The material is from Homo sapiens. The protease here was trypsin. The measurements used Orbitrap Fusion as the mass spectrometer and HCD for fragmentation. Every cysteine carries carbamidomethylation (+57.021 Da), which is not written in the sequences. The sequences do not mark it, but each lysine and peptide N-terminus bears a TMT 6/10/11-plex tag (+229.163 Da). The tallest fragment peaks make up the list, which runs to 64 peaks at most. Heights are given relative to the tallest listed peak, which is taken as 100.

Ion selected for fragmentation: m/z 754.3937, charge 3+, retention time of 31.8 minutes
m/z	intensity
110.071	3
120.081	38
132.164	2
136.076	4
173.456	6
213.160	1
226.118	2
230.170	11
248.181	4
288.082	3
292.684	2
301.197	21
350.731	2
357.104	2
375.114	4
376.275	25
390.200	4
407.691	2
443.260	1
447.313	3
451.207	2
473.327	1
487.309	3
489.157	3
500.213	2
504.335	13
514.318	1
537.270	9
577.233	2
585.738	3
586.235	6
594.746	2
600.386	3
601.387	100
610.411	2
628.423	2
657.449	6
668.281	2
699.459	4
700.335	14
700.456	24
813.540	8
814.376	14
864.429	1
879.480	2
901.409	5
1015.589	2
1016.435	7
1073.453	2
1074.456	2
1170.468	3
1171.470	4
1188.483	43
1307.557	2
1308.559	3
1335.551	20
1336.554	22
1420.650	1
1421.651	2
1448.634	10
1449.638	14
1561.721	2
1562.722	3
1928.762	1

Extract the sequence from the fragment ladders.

Precursor m/z = 754.3937, charge = 3+, neutral mass = 2260.159 Da.

y fragments, read from the C-terminus, starting with one water and one proton (19.018):
y1 376.275: +357.257 = K(+229.16)
y2 504.335: +128.060 = Q
y3 601.387: +97.052 = P
y4 700.456: +99.069 = V
y5 813.540: +113.084 = L/I
Subtract the last y ion from the whole peptide (MH+): 1447.63 = an unread stretch

b ladder, read from the N-terminal end, beginning with a proton (1.007):
b1 390.200: +389.193 = C(+57.02) with the terminal +229.16
b2 537.270: +147.070 = F
b3 700.335: +163.065 = Y
b4 814.376: +114.041 = N
b5 901.409: +87.033 = S
b6 1016.435: +115.026 = D
b7 1073.453: +57.018 = G
b8 1188.483: +115.030 = D
b9 1335.551: +147.068 = F
b10 1448.634: +113.083 = L/I
b11 1561.721: +113.087 = L/I

Assigned peptide CFYNSDGDFLIVPQK, theoretical mass 2260.160 Da. These steps cannot tell L from I.

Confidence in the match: very high
Annotation: 120.081 [F immonium], 136.076 [Y immonium], 213.160 [int IV], 226.118 [int PQ], 230.170 [intact tag], 288.082 [int DGD], 292.684 [y3-NH3^2+], 301.197 [y3^2+], 350.731 [y4^2+], 375.114 [int SDGD], 376.275 [y1], 390.200 [b1], 487.309 [y2-NH3], 504.335 [y2], 537.270 [b2], 601.387 [y3], 700.335 [b3], 700.456 [y4], 813.540 [y5], 814.376 [b4], 901.409 [b5], 1016.435 [b6], 1073.453 [b7], 1074.456 [b7 isotope], 1170.468 [b8-H2O], 1171.470 [b8-H2O isotope], 1188.483 [b8], 1307.557 [a9], 1308.559 [a9 isotope], 1335.551 [b9], 1336.554 [b9 isotope], 1420.650 [a10], 1421.651 [a10 isotope], 1448.634 [b10], 1449.638 [b10 isotope], 1561.721 [b11], 1562.722 [b11 isotope]